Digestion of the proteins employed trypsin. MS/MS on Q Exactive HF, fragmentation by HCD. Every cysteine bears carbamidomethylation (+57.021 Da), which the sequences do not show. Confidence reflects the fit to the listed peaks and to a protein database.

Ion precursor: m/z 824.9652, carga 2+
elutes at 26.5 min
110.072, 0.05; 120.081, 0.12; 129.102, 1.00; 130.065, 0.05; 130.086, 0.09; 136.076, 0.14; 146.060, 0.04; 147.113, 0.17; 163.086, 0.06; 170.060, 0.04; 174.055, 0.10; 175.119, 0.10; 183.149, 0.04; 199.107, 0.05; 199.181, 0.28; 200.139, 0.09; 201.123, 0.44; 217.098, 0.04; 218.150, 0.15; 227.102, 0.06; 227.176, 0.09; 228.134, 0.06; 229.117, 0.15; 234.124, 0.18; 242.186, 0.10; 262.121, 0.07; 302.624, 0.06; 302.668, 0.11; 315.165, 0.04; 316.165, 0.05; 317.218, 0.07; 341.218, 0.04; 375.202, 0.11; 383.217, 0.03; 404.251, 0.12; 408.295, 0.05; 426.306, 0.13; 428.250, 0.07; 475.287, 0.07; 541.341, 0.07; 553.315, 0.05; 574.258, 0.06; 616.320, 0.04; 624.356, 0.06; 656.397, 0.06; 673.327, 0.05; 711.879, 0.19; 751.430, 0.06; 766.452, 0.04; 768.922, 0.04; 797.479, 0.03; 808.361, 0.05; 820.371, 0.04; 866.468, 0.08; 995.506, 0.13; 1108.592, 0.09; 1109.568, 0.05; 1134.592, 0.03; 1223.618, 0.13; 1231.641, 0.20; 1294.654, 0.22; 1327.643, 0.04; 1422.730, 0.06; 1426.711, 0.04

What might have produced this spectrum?
ILKADIEDYLASVAK
Reliability: 99%

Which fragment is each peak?
147.113 = y1, 218.150 = y2, 317.218 = y3, 404.251 = y4, 475.287 = y5, 751.430 = y7, 866.468 = y8, 995.506 = y9, 1108.592 = y10, 1223.618 = y11, 1294.654 = y12, 1422.730 = y13, 711.879 = y13++, 227.176 = b2, 426.306 = b4, 541.341 = b5, 129.102 = y1-H2O, 130.086 = y1-NH3, 200.139 = y2-H2O, 201.123 = y2-NH3, 408.295 = b4-H2O, 199.181 = a2, 229.117 = int(DI), 242.186 = int(LK), 315.165 = int(KAD), 428.250 = int(LKAD), 136.076 = Imm-Y